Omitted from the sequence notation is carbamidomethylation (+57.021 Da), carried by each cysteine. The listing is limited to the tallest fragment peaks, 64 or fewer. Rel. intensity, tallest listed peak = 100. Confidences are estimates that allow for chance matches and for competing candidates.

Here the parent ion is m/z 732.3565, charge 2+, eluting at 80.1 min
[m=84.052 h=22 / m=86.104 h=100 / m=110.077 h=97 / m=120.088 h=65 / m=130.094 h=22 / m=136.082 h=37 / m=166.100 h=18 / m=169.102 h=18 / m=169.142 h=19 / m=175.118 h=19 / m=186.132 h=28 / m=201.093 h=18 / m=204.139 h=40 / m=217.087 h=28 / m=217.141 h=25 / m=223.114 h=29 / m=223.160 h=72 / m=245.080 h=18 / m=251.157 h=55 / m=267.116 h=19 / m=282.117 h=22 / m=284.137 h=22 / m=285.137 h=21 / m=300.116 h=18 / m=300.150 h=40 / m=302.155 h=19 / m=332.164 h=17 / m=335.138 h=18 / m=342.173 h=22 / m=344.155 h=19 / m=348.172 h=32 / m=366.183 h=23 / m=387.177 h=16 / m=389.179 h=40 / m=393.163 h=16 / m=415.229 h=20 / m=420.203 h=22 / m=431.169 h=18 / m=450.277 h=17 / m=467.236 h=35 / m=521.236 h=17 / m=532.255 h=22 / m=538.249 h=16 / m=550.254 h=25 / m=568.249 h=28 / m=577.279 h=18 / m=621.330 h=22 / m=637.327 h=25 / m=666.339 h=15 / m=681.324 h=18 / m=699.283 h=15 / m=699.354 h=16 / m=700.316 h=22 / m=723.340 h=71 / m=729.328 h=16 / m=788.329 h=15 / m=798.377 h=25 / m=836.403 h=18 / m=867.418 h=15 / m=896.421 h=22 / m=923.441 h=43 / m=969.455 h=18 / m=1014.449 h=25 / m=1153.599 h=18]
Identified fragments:
  110.077 a1
  204.139 y2
  223.160 a2
  251.157 b2
  332.164 TMV internal
  348.172 b3-H2O
  366.183 b3
  450.277 y4
  467.236 b4
  550.254 b5-H2O
  666.339 y6
  681.324 b6-H2O
  723.340 prec-H2O++
  798.377 b7
  867.418 b8-H2O
  896.421 y8
  1014.449 b9
Possible sequences:
#1 HLDTTMVSEFVGK | 0.99
Theoretical neutral mass: 1462.7126 Da | Error: -9.7 ppm | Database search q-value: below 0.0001

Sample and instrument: Conditions of this sample: organism: Helicobacter pylori. Enzyme: trypsin.